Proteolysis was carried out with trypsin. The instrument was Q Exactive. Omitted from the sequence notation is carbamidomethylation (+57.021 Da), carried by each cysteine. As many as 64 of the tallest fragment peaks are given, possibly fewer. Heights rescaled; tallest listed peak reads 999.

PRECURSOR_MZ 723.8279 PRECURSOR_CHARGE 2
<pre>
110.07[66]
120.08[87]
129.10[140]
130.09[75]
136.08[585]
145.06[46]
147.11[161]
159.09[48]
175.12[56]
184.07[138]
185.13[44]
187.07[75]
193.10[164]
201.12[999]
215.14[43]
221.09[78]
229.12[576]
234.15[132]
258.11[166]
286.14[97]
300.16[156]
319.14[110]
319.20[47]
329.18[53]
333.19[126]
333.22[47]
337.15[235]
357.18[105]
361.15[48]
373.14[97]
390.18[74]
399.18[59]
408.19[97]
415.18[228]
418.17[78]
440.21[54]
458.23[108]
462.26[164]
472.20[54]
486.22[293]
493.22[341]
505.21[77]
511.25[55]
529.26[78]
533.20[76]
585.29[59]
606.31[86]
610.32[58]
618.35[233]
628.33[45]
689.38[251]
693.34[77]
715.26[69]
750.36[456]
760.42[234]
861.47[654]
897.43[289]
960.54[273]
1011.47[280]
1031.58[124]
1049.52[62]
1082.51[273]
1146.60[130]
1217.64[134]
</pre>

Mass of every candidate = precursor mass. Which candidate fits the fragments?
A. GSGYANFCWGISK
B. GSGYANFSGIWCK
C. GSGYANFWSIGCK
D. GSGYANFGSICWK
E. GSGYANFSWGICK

Option D. Totals of matched b and y ions: 7 for A, 8 for B, 6 for C, 10 for D and 6 for E.

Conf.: high, 99%
Peak annotations:
- imm. Y, 136.08
- y6+, 750.36
- y3+, 493.22
- y7+, 897.43
- y8+, 1011.47
- y9+, 1082.51
- y1+, 147.11
- y1-H2O+, 129.10
- b3-H2O+, 184.07
- y2+, 333.19
- internal-NFG, 319.14
- imm. F, 120.08
- y4+, 606.31
- b5-H2O+, 418.17
- y5+, 693.34
- b6-NH3+, 533.20
- y1-NH3+, 130.09
- internal-ANFG, 390.18
- y7-H2O++, 440.21
- internal-SIC, 361.15
- imm. W, 159.09
- b2+, 145.06
Another precursor seems to contribute: DIADAVTAAGVEVSK, charge 2, m/z 723.38; its peaks: b2+ 229.12, y2+ 234.15, b3+ 300.16, y3+ 333.22, b4+ 415.18, y4+ 462.26, b5+ 486.22, b6+ 585.29, y6+ 618.35, y7+ 689.38, y8+ 760.42, y9+ 861.47, y10+ 960.54, y11+ 1031.58, y12+ 1146.60, y13+ 1217.64